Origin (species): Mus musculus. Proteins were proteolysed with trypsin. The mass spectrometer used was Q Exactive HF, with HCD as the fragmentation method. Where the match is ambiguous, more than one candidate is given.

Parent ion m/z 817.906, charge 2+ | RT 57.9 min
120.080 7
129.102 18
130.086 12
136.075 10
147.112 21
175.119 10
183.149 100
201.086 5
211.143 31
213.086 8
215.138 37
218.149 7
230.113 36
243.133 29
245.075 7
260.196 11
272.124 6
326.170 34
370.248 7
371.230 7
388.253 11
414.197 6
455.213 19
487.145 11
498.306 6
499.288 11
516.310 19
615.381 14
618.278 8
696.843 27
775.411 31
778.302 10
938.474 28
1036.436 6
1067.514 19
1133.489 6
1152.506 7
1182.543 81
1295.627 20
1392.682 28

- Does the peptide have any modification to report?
  Yes, it carries carbamidomethylation on C8.

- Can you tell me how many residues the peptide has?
  13 residues in total.

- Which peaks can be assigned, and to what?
  183.15 int. PI-CO, 1182.54 y_9, 215.14 a_2, 326.17 int. PID, 211.14 int. PI, 775.41 y_6, 243.13 b_2, 938.47 y_7, 1392.68 y_11, 696.84 y_11++, 147.11 y_1, 1295.63 y_10, 455.21 int. EPID, 1067.51 y_8, 516.31 y_4, 129.10 y_1-H2O, 615.38 y_5, 130.09 y_1-NH3, 260.20 y_2, 499.29 y_4-NH3, 388.25 y_3, 136.08 imm(Y), 778.30 int. PIDEYC[+57.0215], 618.28 int. PIDEY, 245.08 int. DE, 371.23 y_3-NH3

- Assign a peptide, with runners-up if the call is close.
  IEPIDEYC[+57.0215]VQQLK
Match confidence: confident, 99%
Alternative assignments: nothing close

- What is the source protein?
  Heat shock protein HSP 90-alpha (Hsp90aa1, P07901), residues 523 to 535.